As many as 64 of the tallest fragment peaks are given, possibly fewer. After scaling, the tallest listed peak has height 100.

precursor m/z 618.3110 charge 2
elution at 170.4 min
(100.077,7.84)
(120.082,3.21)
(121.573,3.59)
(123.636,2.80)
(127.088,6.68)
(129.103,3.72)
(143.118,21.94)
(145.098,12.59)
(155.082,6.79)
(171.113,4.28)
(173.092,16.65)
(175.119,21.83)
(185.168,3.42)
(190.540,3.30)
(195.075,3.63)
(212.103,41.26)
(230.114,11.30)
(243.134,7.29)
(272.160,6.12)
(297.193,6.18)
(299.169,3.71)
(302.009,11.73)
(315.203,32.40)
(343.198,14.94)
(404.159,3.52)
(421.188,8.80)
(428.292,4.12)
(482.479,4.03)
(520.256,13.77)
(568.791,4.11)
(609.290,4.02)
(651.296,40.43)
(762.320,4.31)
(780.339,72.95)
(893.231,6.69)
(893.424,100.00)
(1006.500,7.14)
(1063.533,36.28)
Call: ATGIIEMVMDR - firm, 99%
Calculated monoisotopic mass: 1234.6050 Da; Precursor error: +2.0 ppm; Explained intensity: 85%; Cleavages seen: 8 of 10; From protein: Myomesin-2 (MYOM2, P54296); Position in protein: 1069-1079; Neutral mass: 1234.607 Da
Assignments:
143.118	internal GI-CO
145.098	a2+
155.082	b2-H2O+
171.113	internal GI
173.092	b2+
175.119	y1+
212.103	b3-H2O+
230.114	b3+
243.134	internal IE
272.160	internal TGI
315.203	a4+
343.198	b4+
404.159	y3-NH3+
421.188	y3+
520.256	y4+
651.296	y5+
780.339	y6+
893.424	y7+
1006.500	y8+
1063.533	y9+

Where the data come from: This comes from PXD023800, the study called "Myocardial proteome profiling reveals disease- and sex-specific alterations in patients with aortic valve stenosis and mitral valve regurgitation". Material from Homo sapiens was analysed. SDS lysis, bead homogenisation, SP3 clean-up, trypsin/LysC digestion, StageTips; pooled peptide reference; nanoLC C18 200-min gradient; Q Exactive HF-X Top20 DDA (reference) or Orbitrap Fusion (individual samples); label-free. Experimental condition: run type: pooled QC; method: Q Exactive HF-X, label-free data-dependent acquisition, unfractionated. Proteins were proteolysed with trypsin. Ion dissociation was performed by HCD.